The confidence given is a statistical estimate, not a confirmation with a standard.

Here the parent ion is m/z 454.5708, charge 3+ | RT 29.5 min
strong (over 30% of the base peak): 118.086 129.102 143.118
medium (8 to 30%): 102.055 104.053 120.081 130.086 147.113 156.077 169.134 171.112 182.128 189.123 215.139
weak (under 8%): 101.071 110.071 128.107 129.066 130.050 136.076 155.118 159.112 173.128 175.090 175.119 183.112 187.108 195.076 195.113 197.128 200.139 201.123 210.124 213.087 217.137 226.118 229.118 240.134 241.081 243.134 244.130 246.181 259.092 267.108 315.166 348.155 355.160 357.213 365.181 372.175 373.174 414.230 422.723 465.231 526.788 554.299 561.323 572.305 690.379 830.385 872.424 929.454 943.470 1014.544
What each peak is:
  118.086 y1
  143.118 a2
  189.123 y2
  104.053 imm. M
  171.112 b2
  215.139 internal-EI-CO
  102.055 imm. E
  241.081 internal-EE-H2O
  200.139 internal-AK
  243.134 internal-EI
  259.092 internal-EE
  244.130 internal-KD
  373.174 internal-DKE
  355.160 internal-DKE-H2O
  465.231 b8^2+
  414.230 b4
  372.175 internal-EEI
  315.166 internal-AKD
  929.454 b8
Sequence: VAKDKEEEIMAV (0.90)
Error: -0.2 ppm
Cleavages seen: 5 of 11
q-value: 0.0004
Protein: Ribosome-recycling factor (frr, A0A0B6AGL3)
Residues: 174-185
Protein's organism: Priestia megaterium
Residues whose order the peaks leave open: V1-A2, K3-D4, K5-E8, I9-M10

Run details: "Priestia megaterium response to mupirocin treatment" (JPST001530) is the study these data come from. The sample originates from Priestia megaterium NBRC 15308 = ATCC 14581. Sample details: strain: NBRC 15308 (ATCC 14581). The sample was digested using trypsin. The spectra were recorded on Q Exactive.